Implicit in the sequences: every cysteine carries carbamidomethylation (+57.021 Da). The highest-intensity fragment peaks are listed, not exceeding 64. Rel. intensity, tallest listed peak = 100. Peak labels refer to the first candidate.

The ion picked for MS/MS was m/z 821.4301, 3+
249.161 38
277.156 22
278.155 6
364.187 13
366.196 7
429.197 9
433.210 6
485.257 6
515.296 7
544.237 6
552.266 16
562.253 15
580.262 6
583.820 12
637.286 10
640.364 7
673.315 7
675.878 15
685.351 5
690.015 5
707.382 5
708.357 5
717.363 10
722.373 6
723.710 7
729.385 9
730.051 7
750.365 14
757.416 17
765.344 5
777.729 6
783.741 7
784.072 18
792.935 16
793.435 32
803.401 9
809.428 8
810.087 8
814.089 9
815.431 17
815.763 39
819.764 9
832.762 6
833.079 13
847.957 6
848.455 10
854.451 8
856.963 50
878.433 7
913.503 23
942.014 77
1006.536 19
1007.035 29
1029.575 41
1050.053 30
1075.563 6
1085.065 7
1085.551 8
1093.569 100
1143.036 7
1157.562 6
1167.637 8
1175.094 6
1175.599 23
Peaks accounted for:
mz,ion
1029.575,y10
515.296,y10²⁺
583.820,y11²⁺
640.364,y12²⁺
675.878,y13²⁺
757.416,y14²⁺
792.935,y15²⁺
856.963,y16²⁺
913.503,y17²⁺
942.014,y18²⁺
1006.536,y19²⁺
1050.053,y20²⁺
1093.569,y21²⁺
729.385,y21³⁺
1175.094,y22²⁺
783.741,y22³⁺
277.156,b2
364.187,b3
580.262,b5
637.286,b6
750.365,b7
878.433,b8
717.363,b13²⁺
847.957,y16-H2O²⁺
848.455,y16-NH3²⁺
1085.065,y21-NH3²⁺
433.210,b4-H2O
562.253,b5-H2O
708.357,b13-H2O²⁺
249.161,a2
552.266,a5
722.373,a7
815.431,prec-H2O³⁺
815.763,prec-NH3³⁺
784.072,y22³⁺+i
1007.035,y19²⁺+i
Call: LYSSEGIQAYALHPGGIMTNLVK, 0.99
PTMs: none | Formula: C111H176N28O33S | Monoisotopic mass: 2461.2675 Da | Error: +0.4 ppm | Matched intensity: 75% | Bond coverage: 13 of 22 | Neutral mass: 2461.268 Da

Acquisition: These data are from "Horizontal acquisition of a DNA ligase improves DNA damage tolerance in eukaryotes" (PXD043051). The origin of the sample is Adineta vaga. Recorded for this sample: material: whole animal soluble protein extract. Proteins were subjected to digestion with trypsin. Tandem mass spectra were obtained on timsTOF Pro.